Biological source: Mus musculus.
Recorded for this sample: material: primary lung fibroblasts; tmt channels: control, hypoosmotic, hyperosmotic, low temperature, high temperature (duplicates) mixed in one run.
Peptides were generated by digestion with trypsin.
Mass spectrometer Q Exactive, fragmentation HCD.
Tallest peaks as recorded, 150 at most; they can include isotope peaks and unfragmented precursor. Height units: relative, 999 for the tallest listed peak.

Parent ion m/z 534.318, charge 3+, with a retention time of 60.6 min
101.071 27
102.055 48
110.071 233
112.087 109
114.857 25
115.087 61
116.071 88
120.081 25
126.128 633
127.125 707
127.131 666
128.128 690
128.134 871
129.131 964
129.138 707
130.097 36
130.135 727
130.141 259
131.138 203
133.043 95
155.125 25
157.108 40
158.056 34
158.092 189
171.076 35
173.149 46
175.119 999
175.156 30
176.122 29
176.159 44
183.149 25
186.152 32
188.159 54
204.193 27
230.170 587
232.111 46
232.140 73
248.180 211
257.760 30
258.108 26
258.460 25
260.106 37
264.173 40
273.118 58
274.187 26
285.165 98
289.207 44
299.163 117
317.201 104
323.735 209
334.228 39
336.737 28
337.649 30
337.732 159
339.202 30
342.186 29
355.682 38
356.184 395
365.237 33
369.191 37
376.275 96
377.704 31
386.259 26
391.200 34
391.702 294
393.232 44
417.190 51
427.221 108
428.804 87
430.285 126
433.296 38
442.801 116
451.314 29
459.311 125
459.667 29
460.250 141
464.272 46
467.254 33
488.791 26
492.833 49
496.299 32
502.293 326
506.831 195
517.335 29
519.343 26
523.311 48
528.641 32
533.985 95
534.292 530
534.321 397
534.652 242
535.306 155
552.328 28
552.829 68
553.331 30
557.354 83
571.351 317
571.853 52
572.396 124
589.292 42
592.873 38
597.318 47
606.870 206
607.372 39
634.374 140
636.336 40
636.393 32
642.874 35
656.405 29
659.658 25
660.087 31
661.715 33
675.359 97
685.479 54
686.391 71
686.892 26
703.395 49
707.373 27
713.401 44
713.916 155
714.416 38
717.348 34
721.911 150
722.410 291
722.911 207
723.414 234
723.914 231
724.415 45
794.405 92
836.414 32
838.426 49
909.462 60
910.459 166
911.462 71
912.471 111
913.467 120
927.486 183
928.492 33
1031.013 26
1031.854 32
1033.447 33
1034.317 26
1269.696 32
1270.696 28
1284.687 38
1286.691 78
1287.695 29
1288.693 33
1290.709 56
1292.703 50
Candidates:
1. [TMT6plex]-SK[TMT6plex]PLQEAVDR: 99%
Modified residues: a TMT 6/10/11-plex tag on the N-terminus and a TMT 6/10/11-plex tag on K2
Elemental formula: C64[13C]8H123N17[15N]2O21
Theoretical neutral mass: 1599.9350 Da
Intensity explained: 58%
Bonds covered: 9 of 9
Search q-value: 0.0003
Protein match: RNA-binding protein NOB1 (Nob1, Q8BW10)
Residues: 134-143
Protein's organism: Mus musculus
Measured neutral mass: 1599.932 Da
Residues the ladder does not order: none
Fragment annotation: 175.119 y_1, 129.131 reporter ion, 128.134 reporter ion, 130.135 reporter ion, 127.125 reporter ion, 129.138 reporter ion, 128.128 reporter ion, 127.131 reporter ion, 126.128 reporter ion, 230.170 tag ion, 534.321 p³⁺, 571.351 b_6²⁺, 130.141 reporter ion, 534.652 p³⁺ iso1, 606.870 b_7²⁺, 131.138 reporter ion, 506.831 b_5²⁺, 158.092 y_1-NH3, 927.486 y_8, 910.459 y_8-NH3, 337.732 b_2²⁺, 713.916 b_9²⁺, 460.250 y_4, 442.801 b_4²⁺, 112.087 immonium R-NH3, 317.201 b_1, 911.462 y_8-NH3 iso1, 273.118 y_2-NH3, 571.853 b_6²⁺ iso1, 102.055 immonium E, 289.207 a_1, 589.292 y_5, 157.108 y_1-H2O, 607.372 b_7²⁺ iso1, 714.416 b_9²⁺ iso1, 642.874 y_9²⁺, 717.348 y_6, 928.492 y_8 iso1, 528.641 p-NH3³⁺, 339.202 int. PLQ, 176.122 y_1 iso1, 656.405 b_8²⁺, 101.071 immonium Q, 386.259 b_3²⁺